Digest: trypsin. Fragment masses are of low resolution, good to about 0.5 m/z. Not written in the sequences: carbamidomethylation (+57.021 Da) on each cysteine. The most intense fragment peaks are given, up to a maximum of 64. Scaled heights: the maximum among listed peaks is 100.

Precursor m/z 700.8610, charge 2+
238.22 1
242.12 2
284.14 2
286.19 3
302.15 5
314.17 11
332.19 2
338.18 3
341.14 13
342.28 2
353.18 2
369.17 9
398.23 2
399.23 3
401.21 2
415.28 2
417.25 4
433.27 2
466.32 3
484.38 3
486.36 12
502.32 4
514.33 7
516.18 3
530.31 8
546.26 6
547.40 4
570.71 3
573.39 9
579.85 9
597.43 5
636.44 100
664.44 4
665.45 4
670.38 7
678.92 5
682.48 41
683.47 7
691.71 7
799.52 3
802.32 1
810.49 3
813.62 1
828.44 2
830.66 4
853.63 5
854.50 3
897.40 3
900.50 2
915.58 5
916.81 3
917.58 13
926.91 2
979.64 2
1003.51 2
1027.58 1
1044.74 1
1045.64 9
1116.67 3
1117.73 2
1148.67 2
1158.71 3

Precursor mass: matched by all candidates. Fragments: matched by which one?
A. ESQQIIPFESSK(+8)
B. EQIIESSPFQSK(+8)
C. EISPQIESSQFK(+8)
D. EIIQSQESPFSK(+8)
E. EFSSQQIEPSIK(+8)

Answer: D
Matched b and y ions by option: 2 for A, 5 for B, 4 for C, 13 for D and 1 for E.

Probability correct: 0.99
Labelled peaks:
y4	486.36
y5	573.39
y7	830.66
y8	917.58
y9	1045.64
y10	1158.71
y10++	579.85
y11++	636.44
b4	484.38
b7	828.44
b8	915.58
y9-H2O	1027.58
b4-H2O	466.32
b6-NH3	682.48
b7-H2O	810.49
b6-NH3 13C	683.47